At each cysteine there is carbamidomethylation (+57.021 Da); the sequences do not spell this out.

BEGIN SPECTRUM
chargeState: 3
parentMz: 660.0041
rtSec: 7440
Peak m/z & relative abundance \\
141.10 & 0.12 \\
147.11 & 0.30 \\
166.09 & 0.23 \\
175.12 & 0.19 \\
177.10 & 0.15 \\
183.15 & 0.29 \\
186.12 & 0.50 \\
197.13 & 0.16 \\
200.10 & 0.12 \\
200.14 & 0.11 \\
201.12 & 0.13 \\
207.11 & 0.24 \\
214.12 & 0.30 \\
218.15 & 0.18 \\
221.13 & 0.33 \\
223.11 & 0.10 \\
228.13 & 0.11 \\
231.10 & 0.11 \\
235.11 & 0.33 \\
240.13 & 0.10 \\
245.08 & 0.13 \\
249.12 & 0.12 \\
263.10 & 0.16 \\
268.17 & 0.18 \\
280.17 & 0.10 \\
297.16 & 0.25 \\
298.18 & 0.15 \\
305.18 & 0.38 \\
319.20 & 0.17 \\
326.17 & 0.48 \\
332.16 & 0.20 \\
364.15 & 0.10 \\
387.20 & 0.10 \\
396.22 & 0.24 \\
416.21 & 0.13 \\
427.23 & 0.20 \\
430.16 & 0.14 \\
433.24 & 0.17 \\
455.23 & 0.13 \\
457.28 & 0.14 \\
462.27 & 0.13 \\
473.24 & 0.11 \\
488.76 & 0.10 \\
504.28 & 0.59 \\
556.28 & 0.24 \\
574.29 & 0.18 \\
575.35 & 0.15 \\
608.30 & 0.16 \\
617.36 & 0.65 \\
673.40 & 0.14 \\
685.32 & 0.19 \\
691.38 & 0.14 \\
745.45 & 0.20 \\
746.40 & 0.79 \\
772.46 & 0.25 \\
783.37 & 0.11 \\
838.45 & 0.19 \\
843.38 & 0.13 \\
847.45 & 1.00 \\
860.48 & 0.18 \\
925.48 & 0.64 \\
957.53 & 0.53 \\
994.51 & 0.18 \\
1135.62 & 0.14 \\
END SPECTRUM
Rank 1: NVTVQADDPISFMQLTAK (confidence 0.90)
Mods: none | Monoisotopic mass: 1976.9877 Da | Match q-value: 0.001 | Protein's organism: Dicentrarchus labrax | Observed mass: 1976.990 Da | Order taken from the database: N1-V2, T3-D8, P9-I10, M13-L15
Annotation:
  147.11 y1
  186.12 a2
  200.14 y2-H2O
  201.12 y2-NH3
  214.12 b2
  218.15 y2
  280.17 PIS-H2O internal
  297.16 b3-H2O
  298.18 PIS internal
  319.20 y3
  326.17 DPI internal
  396.22 b4-H2O
  430.16 QADD internal
  691.38 y6
  838.45 y7
  843.38 b8
  925.48 y8
  1135.62 y10

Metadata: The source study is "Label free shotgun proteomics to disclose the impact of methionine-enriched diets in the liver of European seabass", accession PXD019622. The sample is from Dicentrarchus labrax. Conditions of this sample: material: liver; time: 85 days of feeding. Enzymatic digestion was performed using trypsin. What were the spectra measured on? Q Exactive.